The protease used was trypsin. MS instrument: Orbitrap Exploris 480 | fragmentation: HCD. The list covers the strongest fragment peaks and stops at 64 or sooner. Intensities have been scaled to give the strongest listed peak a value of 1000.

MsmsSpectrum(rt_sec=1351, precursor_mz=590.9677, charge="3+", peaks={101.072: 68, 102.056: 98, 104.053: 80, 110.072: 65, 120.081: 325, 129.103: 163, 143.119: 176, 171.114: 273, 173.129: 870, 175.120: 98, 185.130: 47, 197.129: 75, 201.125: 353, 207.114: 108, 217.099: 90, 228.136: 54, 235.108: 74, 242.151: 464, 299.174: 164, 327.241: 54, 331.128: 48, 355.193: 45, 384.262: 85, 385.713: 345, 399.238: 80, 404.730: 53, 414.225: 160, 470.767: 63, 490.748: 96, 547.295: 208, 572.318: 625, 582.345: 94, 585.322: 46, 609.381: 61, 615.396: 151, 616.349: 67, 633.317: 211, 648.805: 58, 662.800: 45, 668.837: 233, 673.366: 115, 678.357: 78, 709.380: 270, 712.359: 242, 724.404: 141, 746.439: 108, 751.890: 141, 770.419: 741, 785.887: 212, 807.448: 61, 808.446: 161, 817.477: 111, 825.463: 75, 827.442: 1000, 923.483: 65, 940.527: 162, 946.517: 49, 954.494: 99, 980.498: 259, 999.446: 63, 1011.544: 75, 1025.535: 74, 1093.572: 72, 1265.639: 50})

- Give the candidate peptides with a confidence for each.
  TVFSAGDLGDVHPNSVR
ID confidence: very high, 99%

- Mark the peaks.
  173.129 (a2), 572.318 (y5), 201.125 (b2), 120.081 (imm F), 171.114 (int(LG)), 709.380 (y6), 980.498 (y9), 712.359 (y14(2+)), 668.837 (y13(2+)), 785.887 (y15(2+)), 633.317 (y12(2+)), 547.295 (y10(2+)), 143.119 (int(LG-CO)), 808.446 (y7), 207.114 (int(FS-CO)), 175.120 (y1), 490.748 (y9(2+)), 217.099 (int(FS-H2O)), 235.108 (int(FS)), 1093.572 (y10), 923.483 (y8), 110.072 (imm H), 404.730 (y7(2+)), 1265.639 (y12), 331.128 (int(SAGD)), 355.193 (y6(2+))
Probably mixed in: RIEPLDTEAMAQIRK [z=3] - 399.238 (b3), 615.396 (y5), 724.404 (b6), 746.439 (y6), 817.477 (y7), 946.517 (y8), 954.494 (b8), 1025.535 (b9)